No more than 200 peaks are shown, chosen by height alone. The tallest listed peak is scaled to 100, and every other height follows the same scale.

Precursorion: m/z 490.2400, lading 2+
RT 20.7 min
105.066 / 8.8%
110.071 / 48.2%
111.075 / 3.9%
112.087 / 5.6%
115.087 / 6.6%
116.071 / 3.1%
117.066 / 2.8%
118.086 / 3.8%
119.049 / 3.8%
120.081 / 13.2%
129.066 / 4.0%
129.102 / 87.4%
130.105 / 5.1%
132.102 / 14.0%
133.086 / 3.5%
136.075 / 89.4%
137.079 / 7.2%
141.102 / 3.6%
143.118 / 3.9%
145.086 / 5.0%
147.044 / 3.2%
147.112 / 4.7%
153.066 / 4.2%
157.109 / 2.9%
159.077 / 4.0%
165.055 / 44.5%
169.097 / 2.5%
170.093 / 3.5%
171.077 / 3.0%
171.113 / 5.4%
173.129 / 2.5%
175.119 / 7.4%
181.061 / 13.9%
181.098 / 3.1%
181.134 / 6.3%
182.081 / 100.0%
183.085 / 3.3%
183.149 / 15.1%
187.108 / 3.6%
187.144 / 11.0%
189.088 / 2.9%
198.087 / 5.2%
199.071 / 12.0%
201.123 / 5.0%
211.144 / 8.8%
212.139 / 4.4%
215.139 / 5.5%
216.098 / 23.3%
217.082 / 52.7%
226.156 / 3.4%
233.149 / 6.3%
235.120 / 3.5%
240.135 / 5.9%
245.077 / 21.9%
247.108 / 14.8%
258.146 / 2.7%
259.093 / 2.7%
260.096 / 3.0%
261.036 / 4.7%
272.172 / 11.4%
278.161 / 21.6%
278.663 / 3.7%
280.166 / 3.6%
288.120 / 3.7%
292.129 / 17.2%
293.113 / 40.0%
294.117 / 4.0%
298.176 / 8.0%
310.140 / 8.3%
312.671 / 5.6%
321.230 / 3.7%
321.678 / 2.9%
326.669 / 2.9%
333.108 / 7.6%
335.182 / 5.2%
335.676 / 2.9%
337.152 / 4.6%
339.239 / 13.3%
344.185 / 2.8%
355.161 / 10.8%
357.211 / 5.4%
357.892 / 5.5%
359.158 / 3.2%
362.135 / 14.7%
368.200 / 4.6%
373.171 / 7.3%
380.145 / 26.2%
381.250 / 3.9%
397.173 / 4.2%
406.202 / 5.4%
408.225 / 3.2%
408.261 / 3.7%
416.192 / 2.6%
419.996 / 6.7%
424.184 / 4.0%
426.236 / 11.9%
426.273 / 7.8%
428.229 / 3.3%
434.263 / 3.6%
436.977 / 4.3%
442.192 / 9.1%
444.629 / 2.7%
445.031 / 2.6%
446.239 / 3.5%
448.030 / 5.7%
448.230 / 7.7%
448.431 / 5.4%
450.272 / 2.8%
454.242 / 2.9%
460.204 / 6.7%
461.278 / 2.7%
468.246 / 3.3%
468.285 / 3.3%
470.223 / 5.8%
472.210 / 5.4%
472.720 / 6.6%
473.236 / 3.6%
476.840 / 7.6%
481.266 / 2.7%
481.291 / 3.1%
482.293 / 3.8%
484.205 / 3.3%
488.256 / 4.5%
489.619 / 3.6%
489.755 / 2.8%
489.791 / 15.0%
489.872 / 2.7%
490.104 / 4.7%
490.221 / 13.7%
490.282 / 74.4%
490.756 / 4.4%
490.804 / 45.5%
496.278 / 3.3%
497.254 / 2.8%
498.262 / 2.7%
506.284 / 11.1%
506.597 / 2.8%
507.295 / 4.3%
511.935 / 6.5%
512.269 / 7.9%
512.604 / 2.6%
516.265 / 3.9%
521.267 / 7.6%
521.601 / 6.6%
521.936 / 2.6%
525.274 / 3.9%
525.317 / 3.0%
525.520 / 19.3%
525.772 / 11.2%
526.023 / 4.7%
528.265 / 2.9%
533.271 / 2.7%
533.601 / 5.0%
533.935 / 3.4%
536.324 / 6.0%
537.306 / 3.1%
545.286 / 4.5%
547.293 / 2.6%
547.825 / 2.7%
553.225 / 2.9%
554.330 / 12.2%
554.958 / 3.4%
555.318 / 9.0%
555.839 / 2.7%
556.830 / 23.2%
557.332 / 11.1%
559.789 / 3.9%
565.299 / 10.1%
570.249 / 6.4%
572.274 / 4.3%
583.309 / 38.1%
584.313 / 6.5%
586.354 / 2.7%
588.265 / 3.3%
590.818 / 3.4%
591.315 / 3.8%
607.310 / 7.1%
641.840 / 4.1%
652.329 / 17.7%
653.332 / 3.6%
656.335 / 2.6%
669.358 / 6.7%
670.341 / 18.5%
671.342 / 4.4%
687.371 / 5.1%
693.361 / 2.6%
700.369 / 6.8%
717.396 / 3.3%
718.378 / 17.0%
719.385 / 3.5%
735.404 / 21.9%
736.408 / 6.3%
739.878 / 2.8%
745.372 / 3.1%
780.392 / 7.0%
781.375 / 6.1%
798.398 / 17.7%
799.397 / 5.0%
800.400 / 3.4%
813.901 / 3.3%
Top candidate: DEKPISQY
Conf.: almost certain, 99%
Mods: none
Calculated monoisotopic mass: 978.4658 Da
Cleavages seen: 6 of 7
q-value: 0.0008
Residues the ladder does not order: D1-E2
Marked peaks: {"182.08": "y1", "310.14": "y2", "397.17": "y3", "607.31": "y5", "735.40": "y6", "245.08": "b2", "373.17": "b3", "470.22": "b4", "583.31": "b5", "670.34": "b6", "335.68": "b6++", "798.40": "b7", "292.13": "y2-H2O", "293.11": "y2-NH3", "380.15": "y3-NH3", "717.40": "y6-H2O", "718.38": "y6-NH3", "355.16": "b3-H2O", "565.30": "b5-H2O", "652.33": "b6-H2O", "326.67": "b6-H2O++", "780.39": "b7-H2O", "781.38": "b7-NH3", "217.08": "a2", "555.32": "a5", "173.13": "internal IS-CO", "183.15": "internal PI-CO", "198.09": "internal SQ-H2O", "201.12": "internal IS", "211.14": "internal PI", "216.10": "internal SQ", "226.16": "internal KP", "240.14": "internal EK-H2O", "258.15": "internal EK", "280.17": "internal PIS-H2O", "298.18": "internal PIS", "339.24": "internal KPI", "426.24": "internal PISQ", "426.27": "internal KPIS", "468.29": "internal EKPI", "136.08": "Imm-Y", "137.08": "Imm-Y iso1", "183.09": "y1 iso1", "294.12": "y2-NH3 iso1", "584.31": "b5 iso1", "653.33": "b6-H2O iso1", "671.34": "b6 iso1", "719.39": "y6-NH3 iso1", "736.41": "y6 iso1", "799.40": "b7 iso1", "800.40": "b7 iso2"}

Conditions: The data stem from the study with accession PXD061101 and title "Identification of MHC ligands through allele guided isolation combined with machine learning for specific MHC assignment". The biological source of the sample is Homo sapiens. Conditions of this sample: strain: LP-1; material: cell line MHC class I immunopeptides; extract: 50% acetonitrile C18 elution. Digestion enzyme: none used. Setup: Q Exactive, HCD.